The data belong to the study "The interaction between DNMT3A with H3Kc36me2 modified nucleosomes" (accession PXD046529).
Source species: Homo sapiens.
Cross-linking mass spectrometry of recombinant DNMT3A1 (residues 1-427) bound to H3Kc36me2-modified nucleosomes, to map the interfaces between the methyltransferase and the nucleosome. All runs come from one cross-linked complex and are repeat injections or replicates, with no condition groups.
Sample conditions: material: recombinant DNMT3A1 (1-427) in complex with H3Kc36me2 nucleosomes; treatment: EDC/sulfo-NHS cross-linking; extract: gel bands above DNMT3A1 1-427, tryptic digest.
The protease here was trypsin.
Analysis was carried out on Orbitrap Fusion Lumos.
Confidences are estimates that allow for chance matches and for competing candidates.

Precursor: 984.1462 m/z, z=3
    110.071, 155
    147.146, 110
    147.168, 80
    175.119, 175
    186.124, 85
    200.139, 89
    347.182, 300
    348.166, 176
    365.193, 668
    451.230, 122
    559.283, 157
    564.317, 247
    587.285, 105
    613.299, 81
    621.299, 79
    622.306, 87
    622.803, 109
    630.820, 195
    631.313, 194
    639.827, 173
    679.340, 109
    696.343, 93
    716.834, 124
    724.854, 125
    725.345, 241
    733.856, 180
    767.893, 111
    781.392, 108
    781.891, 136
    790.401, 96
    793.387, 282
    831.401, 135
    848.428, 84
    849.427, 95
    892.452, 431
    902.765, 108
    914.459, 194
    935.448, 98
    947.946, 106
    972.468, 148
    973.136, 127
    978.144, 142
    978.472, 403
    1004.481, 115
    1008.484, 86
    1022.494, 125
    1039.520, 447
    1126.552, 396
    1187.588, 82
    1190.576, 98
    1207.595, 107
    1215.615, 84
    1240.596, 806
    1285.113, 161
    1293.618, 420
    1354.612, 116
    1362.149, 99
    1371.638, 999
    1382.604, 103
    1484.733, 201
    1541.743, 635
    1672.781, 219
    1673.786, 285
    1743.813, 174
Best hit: QVHPDTGISSK(cam)AMGIMNSFVNDIFER, probability 0.75; else none of these, probability 0.25
Measured neutral mass: 2949.417 Da
Peaks accounted for:
- y(11), 1371.638
- y(10), 1240.596
- b(3), 365.193
- y(13), 1541.743
- y(8), 1039.520
- y(7), 892.452
- y(23)^2+, 1293.618
- p-NH3^3+, 978.472
- y(9), 1126.552
- b(3)-H2O, 347.182
- y(14) isotope, 1673.786
- y(6), 793.387
- y(4), 564.317
- b(14)-NH3^2+, 725.345
- y(14), 1672.781
- y(12), 1484.733
- b(12)-H2O^2+, 630.820
- b(12)-NH3^2+, 631.313
- b(14)^2+, 733.856
- b(3)-NH3, 348.166
- y(1), 175.119
- y(15), 1743.813
- b(12)^2+, 639.827
- y(23)-NH3^2+, 1285.113
- Imm-H, 110.071
- p-H2O^3+, 978.144
- b(15)-NH3^2+, 781.891
- b(8)-NH3, 831.401
- b(10), 1022.494
- b(14)-H2O^2+, 724.854
- y(3), 451.230
- y(11)-NH3, 1354.612
- b(10)-H2O, 1004.481
- y(5), 679.340
- b(15)-H2O^2+, 781.392
- b(11), 1207.595
- b(18)-NH3^2+, 947.946
- y(24)^2+, 1362.149
- b(11)-NH3, 1190.576
- b(15)^2+, 790.401
- b(13)-H2O^2+, 696.343
- a(2), 200.139
- y(17)^2+, 1008.484
- b(8), 848.428
- y(21)^2+, 1187.588